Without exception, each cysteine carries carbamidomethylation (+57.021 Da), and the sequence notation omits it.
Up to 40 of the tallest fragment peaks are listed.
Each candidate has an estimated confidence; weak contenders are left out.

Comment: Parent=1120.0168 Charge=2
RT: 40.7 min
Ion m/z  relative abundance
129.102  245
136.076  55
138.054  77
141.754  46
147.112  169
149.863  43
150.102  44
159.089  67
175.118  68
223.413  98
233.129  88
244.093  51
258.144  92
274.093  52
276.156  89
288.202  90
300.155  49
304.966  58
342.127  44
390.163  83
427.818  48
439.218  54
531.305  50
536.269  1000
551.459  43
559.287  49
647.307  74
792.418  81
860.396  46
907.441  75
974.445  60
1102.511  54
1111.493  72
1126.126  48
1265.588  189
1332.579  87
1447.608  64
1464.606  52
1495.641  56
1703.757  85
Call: KLGEMWN(deam)NTAADDKQPYEK
Probability: 0.50
Close rivals: KLGEMWNN(deam)TAADDKQPYEK, 0.45
Source protein: High mobility group protein B1 (Hmgb1, P63158); Residues: 128-146; Species: Mus musculus; Observed mass: 2238.019 Da
Assigned peaks, taking the likeliest candidate: 129.102 = y1-18 | 136.076 = Imm-Y | 147.112 = y1 | 159.089 = Imm-W | 258.144 = y2-18 | 276.156 = y2 | 300.155 = internal-LGE | 390.163 = internal-PYE | 439.218 = y3 | 536.269 = y4 | 559.287 = b5 | 647.307 = y5-17 | 792.418 = y6 | 860.396 = b7 | 907.441 = y7 | 974.445 = b8 | 1111.493 = p-17^2 | 1265.588 = y11 | 1332.579 = b12 | 1447.608 = b13 | 1703.757 = b15

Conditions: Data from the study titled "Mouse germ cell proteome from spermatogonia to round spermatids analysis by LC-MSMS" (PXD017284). The sample under study is from Mus musculus. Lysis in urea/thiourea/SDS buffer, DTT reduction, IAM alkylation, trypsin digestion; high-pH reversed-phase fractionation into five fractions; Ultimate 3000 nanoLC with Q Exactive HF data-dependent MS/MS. Conditions of this sample: material: male germ cells; fraction: fraction 1. Digestion protease: trypsin. Instrument and fragmentation method: Q Exactive HF, HCD.